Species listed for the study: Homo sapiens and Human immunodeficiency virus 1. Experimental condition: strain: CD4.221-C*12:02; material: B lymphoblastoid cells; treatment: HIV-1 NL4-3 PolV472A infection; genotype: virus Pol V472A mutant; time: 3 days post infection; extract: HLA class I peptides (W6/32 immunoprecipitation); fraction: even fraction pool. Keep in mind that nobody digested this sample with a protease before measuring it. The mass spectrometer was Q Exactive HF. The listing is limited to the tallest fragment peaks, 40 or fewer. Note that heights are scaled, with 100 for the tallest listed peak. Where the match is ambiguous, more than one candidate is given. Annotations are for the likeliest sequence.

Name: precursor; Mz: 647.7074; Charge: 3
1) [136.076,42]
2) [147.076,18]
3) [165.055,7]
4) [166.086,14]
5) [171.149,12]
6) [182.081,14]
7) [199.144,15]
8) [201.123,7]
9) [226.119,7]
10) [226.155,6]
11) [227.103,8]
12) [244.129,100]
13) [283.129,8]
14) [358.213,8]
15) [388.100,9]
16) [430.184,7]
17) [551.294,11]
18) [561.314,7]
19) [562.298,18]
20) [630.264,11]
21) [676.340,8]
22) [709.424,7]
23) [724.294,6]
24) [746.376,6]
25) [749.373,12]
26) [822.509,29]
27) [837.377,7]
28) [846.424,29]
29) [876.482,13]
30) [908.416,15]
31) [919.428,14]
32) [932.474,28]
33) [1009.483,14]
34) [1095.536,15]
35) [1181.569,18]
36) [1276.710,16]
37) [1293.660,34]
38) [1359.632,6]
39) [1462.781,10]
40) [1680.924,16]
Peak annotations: 147.076 -> y1 +Q, 244.129 -> y2 +P, 876.482 -> b8, 226.119 -> y2-H2O, 227.103 -> y2-NH3, 709.424 -> y6-H2O, 1680.924 -> b15-NH3
Possible peptides:
1) FAKSISLEPLQKELIPQ (0.60)
Observed mass: 1940.100 Da